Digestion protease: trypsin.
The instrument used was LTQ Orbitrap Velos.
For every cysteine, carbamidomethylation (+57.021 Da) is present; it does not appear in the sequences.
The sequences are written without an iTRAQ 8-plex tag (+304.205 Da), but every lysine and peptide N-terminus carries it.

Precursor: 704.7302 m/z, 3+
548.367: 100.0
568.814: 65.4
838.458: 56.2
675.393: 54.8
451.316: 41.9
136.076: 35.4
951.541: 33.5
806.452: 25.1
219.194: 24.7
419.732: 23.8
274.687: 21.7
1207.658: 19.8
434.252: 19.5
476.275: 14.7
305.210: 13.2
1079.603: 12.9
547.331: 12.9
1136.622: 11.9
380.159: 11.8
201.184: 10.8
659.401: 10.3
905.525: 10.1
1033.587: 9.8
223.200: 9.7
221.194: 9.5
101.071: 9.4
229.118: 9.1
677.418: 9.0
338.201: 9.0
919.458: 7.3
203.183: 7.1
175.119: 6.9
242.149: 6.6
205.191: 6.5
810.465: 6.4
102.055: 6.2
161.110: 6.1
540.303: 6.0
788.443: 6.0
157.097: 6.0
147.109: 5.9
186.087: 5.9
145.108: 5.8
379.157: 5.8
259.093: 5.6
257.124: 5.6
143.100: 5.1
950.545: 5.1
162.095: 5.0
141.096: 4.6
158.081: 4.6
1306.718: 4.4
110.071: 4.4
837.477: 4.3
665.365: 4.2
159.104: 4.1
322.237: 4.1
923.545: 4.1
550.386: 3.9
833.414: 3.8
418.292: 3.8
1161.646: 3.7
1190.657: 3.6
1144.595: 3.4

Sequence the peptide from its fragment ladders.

The precursor at m/z 704.7302, charge 3+, has a neutral mass of 2111.169 Da.

y series, read from the C-terminus, starting from water plus a proton (19.018):
y1 451.316: +432.298 = K(+304.21)
y2 548.367: +97.051 = P
y3 677.418: +129.051 = E
y4 806.452: +129.034 = E
y5 905.525: +99.073 = V
y? 1033.587: +128.062 = a gap, perhaps Q, or A + G
y? 1161.646: +128.059 = Q
Remainder from the last y ion to MH+: 950.53 = a gap of unknown composition

b series, N-terminal end first, starting from the mass of a proton (1.007):
b1 434.252: +433.245 = E with the terminal +304.21
b2 547.331: +113.079 = L/I
b3 675.393: +128.062 = Q
b4 838.458: +163.065 = Y
b5 951.541: +113.083 = L/I
b6 1079.603: +128.062 = Q
b7 1136.622: +57.019 = G
b8 1207.658: +71.036 = A
b9 1306.718: +99.060 = V

ELQYLQGAVEEPK is the matched peptide, and its calculated mass is 2111.172 Da. The masses do not tell L from I, so that choice is not read from the ladders.

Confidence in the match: confident
Peak assignments: 548.367 = y2, 838.458 = b4, 675.393 = b3, 451.316 = y1, 136.076 = imm(Y), 951.541 = b5, 806.452 = y4, 274.687 = y2 2+, 1207.658 = b8, 434.252 = b1, 305.210 = intact tag, 1079.603 = b6, 547.331 = b2, 1136.622 = b7, 659.401 = y3-H2O, 905.525 = y5, 1033.587 = y7, 101.071 = imm(Q), 229.118 = VE internal, 677.418 = y3, 242.149 = LQ internal, 810.465 = a4, 102.055 = imm(E), 788.443 = y4-H2O, 186.087 = QG internal, 259.093 = EE internal, 257.124 = QGA internal, 1306.718 = b9, 923.545 = a5, 1161.646 = y8, 1144.595 = y8-NH3